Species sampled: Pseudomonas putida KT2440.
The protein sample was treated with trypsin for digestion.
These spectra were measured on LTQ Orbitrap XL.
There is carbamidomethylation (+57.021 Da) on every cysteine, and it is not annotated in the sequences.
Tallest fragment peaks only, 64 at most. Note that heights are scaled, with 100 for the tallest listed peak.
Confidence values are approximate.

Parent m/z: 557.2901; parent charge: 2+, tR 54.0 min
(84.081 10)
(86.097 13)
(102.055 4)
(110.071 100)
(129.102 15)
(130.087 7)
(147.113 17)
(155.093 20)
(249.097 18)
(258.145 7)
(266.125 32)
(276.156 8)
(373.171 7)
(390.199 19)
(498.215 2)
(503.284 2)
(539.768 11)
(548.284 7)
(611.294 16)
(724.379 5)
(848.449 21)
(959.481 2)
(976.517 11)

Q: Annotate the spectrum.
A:
- y1 +K, 147.113
- y2 +E, 276.156
- y3 +N, 390.199
- y4 +I, 503.284
- y7 +TML, 848.449
- y8 +Q, 976.517
- b2 +HQ, 266.125
- b4 +TM, 498.215
- b5 +L, 611.294
- b6 +I, 724.379
- y1-H2O, 129.102
- y1-NH3, 130.087
- y2-H2O, 258.145
- y3-NH3, 373.171
- y8-NH3, 959.481
- b2-NH3, 249.097
- parent-H2O++, 548.284
- immonium K-NH3, 84.081
- immonium L/I, 86.097
- immonium E, 102.055
- immonium H, 110.071

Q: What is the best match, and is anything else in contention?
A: HQTMLINEK
P(correct): 99%

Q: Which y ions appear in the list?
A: y1, y2, y3, y4, y7 and y8.

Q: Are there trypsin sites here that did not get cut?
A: There are none.

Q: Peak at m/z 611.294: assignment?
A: m/z 611.294, ion b5, the first 5 residues (HQTML), charge 1+.